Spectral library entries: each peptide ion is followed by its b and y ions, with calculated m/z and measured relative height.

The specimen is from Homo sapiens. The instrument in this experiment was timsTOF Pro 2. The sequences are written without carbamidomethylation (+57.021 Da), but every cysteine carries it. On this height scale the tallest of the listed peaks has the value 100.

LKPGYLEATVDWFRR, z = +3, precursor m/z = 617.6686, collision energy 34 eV
401.229: 16 [b7^2], 490.259: 52 [y7^2], 525.778: 8 [y8^2], 590.299: 26 [y9^2], 646.841: 32 [y10^2], 664.368: 28 [y4], 728.373: 15 [y11^2], 756.883: 35 [y12^2]
805.410: 100 [y13^2], 869.457: 15 [y14^2], 973.535: 18 [b9], 979.511: 16 [y7], 1050.548: 15 [y8]

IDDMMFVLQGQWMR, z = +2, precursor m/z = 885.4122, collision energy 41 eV
344.145: 41 [b3], 492.239: 100 [y3], 606.226: 23 [b5], 620.297: 60 [y4], 677.319: 90 [y5], 805.377: 44 [y6], 852.363: 52 [b7], 918.461: 58 [y7]
1017.530: 47 [y8], 1093.506: 22 [b9], 1164.598: 29 [y9]

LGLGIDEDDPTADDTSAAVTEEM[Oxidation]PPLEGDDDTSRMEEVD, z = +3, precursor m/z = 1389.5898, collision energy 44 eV
491.198: 100 [y4], 778.340: 30 [y6], 902.881: 96 [y16^2], 928.426: 52 [b9], 1126.526: 48 [b11], 1197.563: 38 [b12], 1368.522: 14 [y12], 1497.565: 65 [y13]
1686.734: 26 [b17]

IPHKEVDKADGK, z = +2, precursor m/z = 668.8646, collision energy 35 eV
348.203: 77 [b3], 518.293: 100 [y5], 819.436: 44 [b7], 861.431: 42 [y8], 989.526: 69 [y9], 1133.595: 14 [b10]

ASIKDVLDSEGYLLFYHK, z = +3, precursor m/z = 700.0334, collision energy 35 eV
364.221: 50 [b7^2], 421.735: 50 [b8^2], 447.235: 27 [y3], 515.282: 85 [b5], 520.782: 8 [y8^2], 558.283: 44 [b11^2], 594.303: 30 [y4], 614.351: 41 [b6]
639.814: 44 [b12^2], 686.333: 31 [y11^2], 696.356: 45 [b13^2], 707.388: 43 [y5], 820.472: 27 [y6], 842.462: 27 [b8], 929.494: 34 [b9], 983.535: 24 [y7]
1040.556: 100 [y8], 1058.536: 17 [b10], 1115.558: 28 [b11], 1278.621: 16 [b12], 1371.658: 26 [y11], 1583.810: 37 [y13]

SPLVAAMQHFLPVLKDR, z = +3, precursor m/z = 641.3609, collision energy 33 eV
298.176: 70 [b3], 397.245: 36 [b4], 468.242: 90 [b9^2], 531.325: 41 [y4], 598.318: 72 [b11^2], 626.862: 59 [y10^2], 692.382: 60 [y11^2], 727.446: 41 [y6]
727.900: 76 [y12^2], 763.419: 85 [y13^2], 798.418: 53 [b8], 812.953: 99 [y14^2], 840.530: 31 [y7], 869.495: 100 [y15^2], 987.599: 58 [y8], 1124.657: 73 [y9]

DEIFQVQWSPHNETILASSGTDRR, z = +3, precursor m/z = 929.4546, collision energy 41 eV
358.161: 53 [b3], 425.212: 96 [y8^2], 505.229: 43 [b4], 588.820: 79 [y11^2], 633.288: 36 [b5], 710.363: 51 [y13^2], 732.356: 64 [b6], 827.419: 100 [y15^2]
860.415: 42 [b7], 870.935: 59 [y16^2], 963.974: 50 [y17^2], 1028.004: 65 [y18^2], 1046.494: 37 [b8], 1077.538: 42 [y19^2], 1141.567: 73 [y20^2], 1215.101: 46 [y21^2]

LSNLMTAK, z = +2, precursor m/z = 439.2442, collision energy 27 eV
315.166: 58 [b3], 319.198: 32 [y3], 450.238: 28 [y4], 563.322: 39 [y5], 660.339: 38 [b6], 677.365: 40 [y6], 764.397: 100 [y7]

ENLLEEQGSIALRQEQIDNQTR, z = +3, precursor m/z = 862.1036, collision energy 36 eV
357.177: 89 [b3], 470.261: 33 [b4], 518.268: 33 [y4], 599.304: 48 [b5], 633.295: 30 [y5], 644.324: 46 [y10^2], 700.866: 49 [y11^2], 728.346: 50 [b6]
736.384: 31 [y12^2], 792.926: 4 [y13^2], 836.442: 52 [y14^2], 856.405: 41 [b7], 864.953: 65 [y15^2], 913.426: 25 [b8], 928.982: 100 [y16^2], 976.508: 39 [b17^2]
993.504: 63 [y17^2], 1000.458: 28 [b9], 1058.025: 74 [y18^2], 1113.542: 32 [b10], 1114.567: 76 [y19^2], 1131.539: 23 [y9]

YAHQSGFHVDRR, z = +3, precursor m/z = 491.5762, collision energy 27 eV
331.220: 27 [y2], 341.691: 46 [y5^2], 372.167: 23 [b3], 443.736: 37 [y7^2], 446.247: 35 [y3], 487.252: 39 [y8^2], 551.281: 75 [y9^2], 619.810: 100 [y10^2]
644.279: 7 [b6], 655.329: 47 [y11^2], 791.347: 37 [b7], 928.406: 36 [b8], 1142.501: 24 [b10]

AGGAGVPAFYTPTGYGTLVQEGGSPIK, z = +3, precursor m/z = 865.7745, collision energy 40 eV
314.146: 57 [b5], 408.217: 58 [y8^2], 413.214: 54 [b6], 457.751: 74 [y9^2], 501.303: 64 [y5], 510.267: 51 [b7], 558.325: 56 [y6], 564.817: 100 [y11^2]
687.367: 43 [y7], 703.370: 39 [y14^2], 728.373: 31 [b9], 802.420: 79 [y16^2], 815.426: 42 [y8], 852.944: 49 [y17^2], 891.436: 39 [b10], 914.494: 64 [y9]
992.484: 46 [b11], 1092.055: 31 [y21^2], 1128.626: 12 [y11], 1170.099: 67 [y23^2], 1185.647: 24 [y12], 1405.732: 13 [y14], 1568.738: 26 [b17]

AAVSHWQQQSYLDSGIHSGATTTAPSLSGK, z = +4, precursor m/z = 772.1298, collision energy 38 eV
291.166: 42 [y3], 404.250: 88 [y4], 491.282: 49 [y5], 562.268: 61 [b10^2], 588.335: 69 [y6], 652.320: 58 [b6], 657.836: 64 [y14^2], 659.372: 64 [y7]
760.420: 58 [y8], 780.379: 67 [b7], 786.405: 83 [y17^2], 843.918: 100 [y18^2], 861.468: 38 [y9], 900.460: 23 [y19^2], 908.437: 61 [b8], 981.992: 42 [y20^2]
1025.508: 86 [y21^2], 1033.552: 10 [y11], 1062.498: 55 [b20^2], 1089.537: 39 [y22^2], 1090.574: 61 [y12], 1123.528: 36 [b10], 1177.606: 63 [y13], 1249.588: 30 [b24^2]
1286.591: 18 [b11], 1314.665: 12 [y14], 1686.829: 29 [y18]